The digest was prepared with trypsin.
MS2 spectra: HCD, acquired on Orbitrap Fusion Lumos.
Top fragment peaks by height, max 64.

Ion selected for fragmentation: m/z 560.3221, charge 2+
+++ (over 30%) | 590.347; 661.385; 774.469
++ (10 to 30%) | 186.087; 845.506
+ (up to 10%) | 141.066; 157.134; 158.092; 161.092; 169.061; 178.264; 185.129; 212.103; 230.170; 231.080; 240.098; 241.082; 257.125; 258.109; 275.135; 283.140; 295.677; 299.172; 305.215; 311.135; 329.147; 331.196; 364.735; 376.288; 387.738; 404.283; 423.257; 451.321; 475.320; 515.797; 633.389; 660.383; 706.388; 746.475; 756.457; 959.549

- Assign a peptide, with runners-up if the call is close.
    [TMTpro]-VADALANAA [firm, 99%]

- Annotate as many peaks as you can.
  int. AL-CO at 157.134 | int. AN-CO at 158.092 | y2 at 161.092 | int. AL at 185.129 | int. AN at 186.087 | y3-H2O at 257.125 | y3-NH3 at 258.109 | y3 at 275.135 | int. LAN at 299.172 | tag ion at 305.215 | y4-NH3 at 329.147 | a1 at 376.288 | b1 at 404.283 | b2 at 475.320 | b3 at 590.347 | a4 at 633.389 | b4 at 661.385 | a5 at 746.475 | b5-H2O at 756.457 | b5 at 774.469 | b6 at 845.506 | b7 at 959.549

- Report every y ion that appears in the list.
  y2 and y3.